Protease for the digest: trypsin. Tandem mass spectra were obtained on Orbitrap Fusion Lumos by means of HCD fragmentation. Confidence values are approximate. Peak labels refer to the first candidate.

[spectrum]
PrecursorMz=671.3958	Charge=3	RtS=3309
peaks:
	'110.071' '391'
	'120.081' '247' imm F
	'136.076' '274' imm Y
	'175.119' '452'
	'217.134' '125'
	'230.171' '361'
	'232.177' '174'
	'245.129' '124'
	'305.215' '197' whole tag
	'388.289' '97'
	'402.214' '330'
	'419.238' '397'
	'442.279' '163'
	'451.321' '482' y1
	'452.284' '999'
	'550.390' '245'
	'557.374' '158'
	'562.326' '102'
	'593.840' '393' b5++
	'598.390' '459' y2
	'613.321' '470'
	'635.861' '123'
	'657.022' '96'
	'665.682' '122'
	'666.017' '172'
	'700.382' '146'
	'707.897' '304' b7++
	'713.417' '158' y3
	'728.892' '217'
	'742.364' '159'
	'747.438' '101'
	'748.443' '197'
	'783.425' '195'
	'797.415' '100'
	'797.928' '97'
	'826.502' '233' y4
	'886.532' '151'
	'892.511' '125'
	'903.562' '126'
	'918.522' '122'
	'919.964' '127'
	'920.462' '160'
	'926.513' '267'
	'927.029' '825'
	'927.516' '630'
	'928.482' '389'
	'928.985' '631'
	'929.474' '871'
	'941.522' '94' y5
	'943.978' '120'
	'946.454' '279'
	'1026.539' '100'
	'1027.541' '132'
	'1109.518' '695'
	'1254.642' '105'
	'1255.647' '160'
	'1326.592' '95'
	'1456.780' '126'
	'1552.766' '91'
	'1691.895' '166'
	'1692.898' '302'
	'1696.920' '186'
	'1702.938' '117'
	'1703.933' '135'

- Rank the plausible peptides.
  1. [TMTpro]-NGK[TMTpro]YDLDFK[TMTpro] | very strong
Probably mixed in: [TMTpro]-RILTDYGFEGHPFR, charge 3, m/z 671.36; its peaks: 175.119 (y1) | 419.238 (y3) | 613.321 (y5) | 742.364 (y6) | 903.562 (b5) | 946.454 (y8) | 1109.518 (y9) | 1456.780 (b10)